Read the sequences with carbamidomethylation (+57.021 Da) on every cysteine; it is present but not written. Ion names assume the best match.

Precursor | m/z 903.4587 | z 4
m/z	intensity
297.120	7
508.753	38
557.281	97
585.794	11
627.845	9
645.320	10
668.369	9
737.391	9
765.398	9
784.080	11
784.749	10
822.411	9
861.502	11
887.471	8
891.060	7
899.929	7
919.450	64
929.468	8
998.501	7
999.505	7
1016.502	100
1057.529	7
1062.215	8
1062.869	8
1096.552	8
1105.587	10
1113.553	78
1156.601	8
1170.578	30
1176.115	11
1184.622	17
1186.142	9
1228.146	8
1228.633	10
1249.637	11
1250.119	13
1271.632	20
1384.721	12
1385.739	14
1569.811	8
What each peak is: y9 at 919.450, y10 at 1016.502, y10²⁺ at 508.753, y11 at 1113.553, y11²⁺ at 557.281, y12 at 1170.578, y12²⁺ at 585.794, b12 at 1271.632, b13 at 1384.721, b15 at 1569.811, b26²⁺ at 1249.637, y10-H2O at 998.501, b3-H2O at 297.120, y10-H2O iso1 at 999.505
Peptide: [+43.0058]-SPSLSQSQASRVLGQSSSKPAAAATGPPPGNTSSTQK (uncertain)
Neutral mass: 3609.806 Da

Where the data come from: The sample analysed here came from Homo sapiens. The sample: strain: U2OS; treatment: hydroxyurea; time: 24 h; extract: His10-SUMO-2 conjugate purification (denaturing). Digestion of the proteins employed trypsin. MS2 fragmentation method: HCD.